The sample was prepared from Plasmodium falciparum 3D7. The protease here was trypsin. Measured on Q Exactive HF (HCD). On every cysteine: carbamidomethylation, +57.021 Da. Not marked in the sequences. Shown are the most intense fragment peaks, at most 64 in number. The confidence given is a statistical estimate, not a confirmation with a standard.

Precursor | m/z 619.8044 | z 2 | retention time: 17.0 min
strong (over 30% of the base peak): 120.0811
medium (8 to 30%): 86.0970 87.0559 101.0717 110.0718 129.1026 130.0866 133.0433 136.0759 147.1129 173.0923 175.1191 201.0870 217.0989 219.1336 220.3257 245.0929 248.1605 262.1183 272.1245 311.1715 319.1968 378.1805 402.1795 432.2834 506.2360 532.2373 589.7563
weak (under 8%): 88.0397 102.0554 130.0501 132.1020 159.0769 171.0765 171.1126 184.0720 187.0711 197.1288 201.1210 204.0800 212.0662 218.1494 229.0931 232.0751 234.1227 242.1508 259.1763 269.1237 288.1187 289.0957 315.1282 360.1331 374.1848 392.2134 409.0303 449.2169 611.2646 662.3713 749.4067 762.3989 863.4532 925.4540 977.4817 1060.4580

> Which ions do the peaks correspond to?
[(120.08, "imm F"), (129.10, "y1-H2O"), (86.10, "imm L/I"), (147.11, "y1"), (248.16, "y2"), (319.20, "y3"), (130.09, "y1-NH3"), (262.12, "b2"), (432.28, "y4"), (245.09, "b2-NH3"), (87.06, "imm N"), (102.06, "imm E"), (749.41, "y7"), (662.37, "y6"), (977.48, "y9"), (234.12, "a2"), (863.45, "y8")]

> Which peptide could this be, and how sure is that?
1) FNNNSTELATK | 99%